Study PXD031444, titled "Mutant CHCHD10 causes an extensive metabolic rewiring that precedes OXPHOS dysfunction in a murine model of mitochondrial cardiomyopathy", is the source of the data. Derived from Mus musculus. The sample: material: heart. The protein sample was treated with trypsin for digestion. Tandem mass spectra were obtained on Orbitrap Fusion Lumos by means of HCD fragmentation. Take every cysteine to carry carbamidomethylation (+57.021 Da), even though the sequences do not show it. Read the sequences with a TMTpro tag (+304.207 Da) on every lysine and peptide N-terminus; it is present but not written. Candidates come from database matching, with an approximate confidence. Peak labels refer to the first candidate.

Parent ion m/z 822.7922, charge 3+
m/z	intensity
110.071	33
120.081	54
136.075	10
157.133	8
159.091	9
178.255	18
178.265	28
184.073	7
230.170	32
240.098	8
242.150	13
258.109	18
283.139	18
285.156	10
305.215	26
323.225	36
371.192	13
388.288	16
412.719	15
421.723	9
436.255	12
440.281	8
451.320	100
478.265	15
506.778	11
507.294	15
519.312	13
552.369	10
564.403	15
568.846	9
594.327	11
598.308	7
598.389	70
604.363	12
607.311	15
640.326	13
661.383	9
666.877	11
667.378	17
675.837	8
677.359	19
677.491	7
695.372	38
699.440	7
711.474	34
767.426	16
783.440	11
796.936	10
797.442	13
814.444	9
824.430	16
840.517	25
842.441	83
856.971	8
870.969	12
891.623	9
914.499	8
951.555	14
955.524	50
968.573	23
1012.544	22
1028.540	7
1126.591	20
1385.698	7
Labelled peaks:
m/z 451.320: y1 +K
m/z 598.389: y2 +F
m/z 711.474: y3 +L
m/z 840.517: y4 +E
m/z 968.573: y5 +Q
m/z 436.255: b1 +M
m/z 507.294: b2 +A
m/z 594.327: b3 +S
m/z 695.372: b4 +T
m/z 842.441: b5 +F
m/z 955.524: b6 +I
m/z 1012.544: b7 +G
m/z 1126.591: b8 +N
m/z 1385.698: b11 +STA
m/z 951.555: y5-NH3
m/z 677.359: b4-H2O
m/z 824.430: b5-H2O
m/z 667.378: a4
m/z 814.444: a5
m/z 240.098: QE-H2O internal
m/z 242.150: IQ internal
m/z 258.109: QE internal
m/z 285.156: IGN internal
m/z 371.192: IQE internal
m/z 120.081: immonium F
m/z 305.215: intact tag
Shortlist:
1. MASTFIGNSTAIQELFK (confidence 90%)
2. MSATFIGNSTAIQELFK (confidence 5%)
Matched intensity: 59%
Backbone bonds with an ion: 14 of 16
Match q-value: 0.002
From protein: Tubulin beta-6 chain (Tubb6, Q922F4)
Position in protein: 363-379
Protein's organism: Mus musculus